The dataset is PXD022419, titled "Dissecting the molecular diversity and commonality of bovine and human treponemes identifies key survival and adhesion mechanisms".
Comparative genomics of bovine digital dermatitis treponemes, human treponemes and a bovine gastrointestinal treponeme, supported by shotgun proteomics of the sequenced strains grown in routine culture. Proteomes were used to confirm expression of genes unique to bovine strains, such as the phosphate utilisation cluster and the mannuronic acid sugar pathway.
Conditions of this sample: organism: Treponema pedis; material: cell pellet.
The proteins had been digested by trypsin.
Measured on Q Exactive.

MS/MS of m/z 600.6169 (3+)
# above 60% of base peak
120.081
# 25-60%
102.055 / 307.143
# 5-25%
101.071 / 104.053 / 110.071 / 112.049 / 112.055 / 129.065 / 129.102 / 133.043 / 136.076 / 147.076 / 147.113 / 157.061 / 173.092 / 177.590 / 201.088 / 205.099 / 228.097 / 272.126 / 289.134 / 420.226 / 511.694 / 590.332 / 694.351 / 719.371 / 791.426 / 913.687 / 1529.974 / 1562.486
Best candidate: SSAFGTMEQAAEAVLC[Carbamidomethyl]K (high, 90%)
Mods: carbamidomethylation on C16
Elemental formula: C75H122N20O27S2
Backbone bonds with an ion: 5 of 16
From protein: M16 family peptidase (TPE_0403, S6A7Y6)
Position in protein: 826-842
Observed mass: 1798.829 Da
Annotated peaks: 147.113 = y1; 307.143 = y2; 420.226 = y3; 590.332 = y5; 719.371 = y6; 129.102 = y1-18; 289.134 = y2-18; 157.061 = b2-18; 228.097 = b3-18; 147.076 = a2; 173.092 = internal-AE-28; 201.088 = internal-AE; 101.071 = immonium Q; 102.055 = immonium E; 104.053 = immonium M; 120.081 = immonium F; 133.043 = immonium C(cam)